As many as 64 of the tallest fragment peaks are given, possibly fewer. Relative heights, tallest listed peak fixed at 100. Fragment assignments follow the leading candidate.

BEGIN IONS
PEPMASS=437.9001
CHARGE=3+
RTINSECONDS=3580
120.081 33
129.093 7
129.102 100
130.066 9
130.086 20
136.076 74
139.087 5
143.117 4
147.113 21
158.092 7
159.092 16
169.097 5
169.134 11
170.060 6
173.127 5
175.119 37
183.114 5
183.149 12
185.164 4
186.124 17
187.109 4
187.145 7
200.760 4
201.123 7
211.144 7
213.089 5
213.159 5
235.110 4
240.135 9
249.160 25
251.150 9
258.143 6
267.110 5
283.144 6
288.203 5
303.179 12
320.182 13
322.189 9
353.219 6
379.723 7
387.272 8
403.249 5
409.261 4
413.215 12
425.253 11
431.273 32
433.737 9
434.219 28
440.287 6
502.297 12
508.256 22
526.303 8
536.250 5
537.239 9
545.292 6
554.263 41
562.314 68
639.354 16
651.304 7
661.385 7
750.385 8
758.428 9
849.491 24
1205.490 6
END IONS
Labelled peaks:
147.113	y1 +K
431.273	y4 +GAR
562.314	y5 +M
661.385	y6 +V
758.428	y7 +P
379.723	y7++
554.263	b4
651.304	b5 +P
750.385	b6 +V
129.102	y1-H2O
130.086	y1-NH3
545.292	y5-NH3
536.250	b4-H2O
537.239	b4-NH3
120.081	imm(F)
136.076	imm(Y)
Sequence: KFYDPVMGARK
ID confidence: confident, 99%
Modified residues: none; Theoretical neutral mass: 1310.6805 Da; Precursor error: -1.6 ppm; Intensity explained: 49%; Order not fixed by the main ion series: K1-D4, G8-R10

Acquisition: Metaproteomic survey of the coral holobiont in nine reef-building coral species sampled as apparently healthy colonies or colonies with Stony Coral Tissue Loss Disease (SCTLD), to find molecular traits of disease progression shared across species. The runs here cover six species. Recorded for this sample: organism: Pseudodiploria strigosa; material: coral nubbin (tissue with skeleton). Protease: trypsin. The mass spectrometer was Orbitrap Fusion Lumos.